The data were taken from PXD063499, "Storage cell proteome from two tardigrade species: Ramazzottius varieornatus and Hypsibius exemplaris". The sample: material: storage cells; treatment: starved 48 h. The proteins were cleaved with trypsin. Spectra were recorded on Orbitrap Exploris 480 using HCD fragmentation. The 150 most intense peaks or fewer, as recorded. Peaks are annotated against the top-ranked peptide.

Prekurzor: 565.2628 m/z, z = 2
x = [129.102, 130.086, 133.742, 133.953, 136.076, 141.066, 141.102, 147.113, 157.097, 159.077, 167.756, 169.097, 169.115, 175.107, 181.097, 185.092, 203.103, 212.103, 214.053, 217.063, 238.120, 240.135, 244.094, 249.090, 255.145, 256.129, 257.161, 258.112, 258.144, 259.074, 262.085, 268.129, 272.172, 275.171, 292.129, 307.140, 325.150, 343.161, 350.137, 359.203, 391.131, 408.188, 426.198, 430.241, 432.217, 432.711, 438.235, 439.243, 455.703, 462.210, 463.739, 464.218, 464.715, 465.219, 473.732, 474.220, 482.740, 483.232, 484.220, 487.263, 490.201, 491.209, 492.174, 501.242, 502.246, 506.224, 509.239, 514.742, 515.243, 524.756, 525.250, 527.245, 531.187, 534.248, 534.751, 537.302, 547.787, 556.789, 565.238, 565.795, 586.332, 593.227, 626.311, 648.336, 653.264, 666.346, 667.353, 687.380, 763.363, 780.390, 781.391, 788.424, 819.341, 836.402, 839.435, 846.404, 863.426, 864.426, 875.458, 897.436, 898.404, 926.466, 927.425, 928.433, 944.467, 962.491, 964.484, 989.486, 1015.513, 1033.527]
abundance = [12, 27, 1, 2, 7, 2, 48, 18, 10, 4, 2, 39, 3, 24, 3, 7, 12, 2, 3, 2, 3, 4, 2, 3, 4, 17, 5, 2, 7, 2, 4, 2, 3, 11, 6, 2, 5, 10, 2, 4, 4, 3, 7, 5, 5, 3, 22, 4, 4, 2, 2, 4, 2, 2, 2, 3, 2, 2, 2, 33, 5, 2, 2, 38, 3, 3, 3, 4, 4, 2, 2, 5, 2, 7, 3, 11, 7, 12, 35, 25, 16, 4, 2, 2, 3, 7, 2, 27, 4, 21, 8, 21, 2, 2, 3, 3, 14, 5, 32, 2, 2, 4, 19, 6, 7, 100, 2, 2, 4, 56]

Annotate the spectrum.
y1 +K at 147.113, y2 +Q at 275.171, y3 +Y at 438.235, y4 +V at 537.302, y5 +E at 666.346, y6 +N at 780.390, y7 +M[Oxidation] at 927.425, y7(2+) at 464.218, y8(2+) +T at 514.742, b2 +TT at 203.103, b3 +M[Oxidation] at 350.137, b5 +NE at 593.227, y1-H2O at 129.102, y1-NH3 at 130.086, y2-H2O at 257.161, y2-NH3 at 258.144, y5-H2O at 648.336, y6-NH3 at 763.363, y7-CH4SO at 863.426, y7-CH4SO(2+) at 432.217, y7-NH3(2+) at 455.703, y8-CH4SO(2+) at 482.740, y8-NH3(2+) at 506.224, b2-H2O at 185.092, a2 at 175.107, int(NEV-H2O) at 325.150, int(NEV) at 343.161, int(M[Oxidation]NE) at 391.131, int(M[Oxidation]NEV) at 490.201, int(TM[Oxidation]NE) at 492.174, imm(Y) at 136.076, int(M[Oxidation]NEV) isotope at 491.209, y8(2+) isotope at 515.243, y5 isotope at 667.353, y6 isotope at 781.391, y7-CH4SO isotope at 864.426, y7 isotope at 928.433

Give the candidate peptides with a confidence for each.
TTM[Oxidation]NEVYQK
ID confidence: 0.99

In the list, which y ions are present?
y1, y2, y3, y4, y5, y6, y7 and y8.

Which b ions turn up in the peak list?
b2, b3 and b5.